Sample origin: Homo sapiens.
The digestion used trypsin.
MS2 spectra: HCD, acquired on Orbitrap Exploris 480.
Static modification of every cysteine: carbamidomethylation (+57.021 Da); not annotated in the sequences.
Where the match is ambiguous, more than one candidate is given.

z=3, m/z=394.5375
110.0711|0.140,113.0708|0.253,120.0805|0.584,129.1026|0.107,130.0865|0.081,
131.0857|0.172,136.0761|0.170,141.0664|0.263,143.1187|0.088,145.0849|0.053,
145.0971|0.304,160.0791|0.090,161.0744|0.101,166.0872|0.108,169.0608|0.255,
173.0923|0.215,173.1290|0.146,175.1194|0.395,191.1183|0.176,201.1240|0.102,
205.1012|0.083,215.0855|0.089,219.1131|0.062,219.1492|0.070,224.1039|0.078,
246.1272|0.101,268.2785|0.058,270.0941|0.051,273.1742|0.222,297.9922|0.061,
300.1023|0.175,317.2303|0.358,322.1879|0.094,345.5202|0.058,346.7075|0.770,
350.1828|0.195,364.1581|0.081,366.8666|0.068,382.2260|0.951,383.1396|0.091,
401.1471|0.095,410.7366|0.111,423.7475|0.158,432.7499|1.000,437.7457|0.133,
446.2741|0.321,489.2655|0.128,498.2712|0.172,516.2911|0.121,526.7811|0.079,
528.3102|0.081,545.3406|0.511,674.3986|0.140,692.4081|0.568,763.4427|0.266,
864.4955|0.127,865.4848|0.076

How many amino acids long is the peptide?
10 residues.

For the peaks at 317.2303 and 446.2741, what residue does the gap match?
Observed 129.0438, residue mass 129.0426, matched to glutamate (E).

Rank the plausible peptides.
1. EGMTAFVEK(me)R (very likely)

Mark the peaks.
432.7499 -> y7++, 382.2260 -> y6++, 346.7075 -> y5++, 120.0805 -> F immonium, 692.4081 -> y5+, 545.3406 -> y4+, 175.1194 -> y1+, 317.2303 -> y2+, 446.2741 -> y3+, 145.0971 -> int. TA-CO, 763.4427 -> y6+, 169.0608 -> b2-H2O+, 273.1742 -> y4++, 173.0923 -> int. TA, 191.1183 -> int. AF-CO, 300.1023 -> b3-H2O+, 498.2712 -> y8++, 423.7475 -> y7-H2O++, 674.3986 -> y5-H2O+, 489.2655 -> y8-H2O++, 864.4955 -> y7+, 401.1471 -> b4-H2O+, 528.3102 -> y4-NH3+, 526.7811 -> y9++, 219.1131 -> int. AF

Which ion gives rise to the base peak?
m/z: 432.7499 | Ion: y7++ | Description: the last 7 residues (TAFVEKR), charge 2+

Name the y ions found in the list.
y1, y2, y3, y4, y5, y6, y7, y8 and y9.

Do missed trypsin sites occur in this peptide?
Missed sites: 0.

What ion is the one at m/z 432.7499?
The signal at m/z 432.7499 is annotated y7++: the last 7 residues (TAFVEKR), charge 2+.